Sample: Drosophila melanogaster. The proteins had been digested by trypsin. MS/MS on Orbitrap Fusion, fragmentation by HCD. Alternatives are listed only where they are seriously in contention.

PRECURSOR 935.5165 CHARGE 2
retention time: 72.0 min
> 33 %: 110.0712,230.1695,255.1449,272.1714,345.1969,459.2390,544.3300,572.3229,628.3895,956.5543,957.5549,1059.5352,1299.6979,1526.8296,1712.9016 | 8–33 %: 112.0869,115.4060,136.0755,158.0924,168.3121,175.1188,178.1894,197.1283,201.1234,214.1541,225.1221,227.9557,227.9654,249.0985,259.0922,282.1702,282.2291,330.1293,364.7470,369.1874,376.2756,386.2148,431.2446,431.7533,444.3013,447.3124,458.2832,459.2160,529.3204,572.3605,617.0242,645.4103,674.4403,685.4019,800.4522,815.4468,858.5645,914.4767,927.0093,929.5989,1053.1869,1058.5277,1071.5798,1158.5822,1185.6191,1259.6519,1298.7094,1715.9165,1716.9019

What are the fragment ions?
175.12	y1 +R
272.17	y2 +P
386.21	y3 +N
956.55	y9
1071.58	y10 +D
1185.62	y11 +N
1298.71	y12 +I
345.20	b1 +(+229.16)-D
459.24	b2 +N
572.32	b3 +I
685.40	b4 +I
914.48	b6 +ND
1058.53	b8 +SG
158.09	y1-17
255.14	y2-17
369.19	y3-17
431.24	a2
544.33	a3
927.01	precursor-17(2+)
112.09	immonium R-17
230.17	tag ion
957.55	y9 M+1

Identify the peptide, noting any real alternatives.
(+229.16)-DNIINDSGISLINPR [99%]

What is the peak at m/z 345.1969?
The signal at m/z 345.1969 corresponds to b1, namely the first residue (D), charge 1+.

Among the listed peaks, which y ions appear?
y1, y2, y3, y9, y10, y11 and y12.

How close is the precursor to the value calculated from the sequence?
The deviation from the calculated m/z of 935.5152 is +1.4 ppm.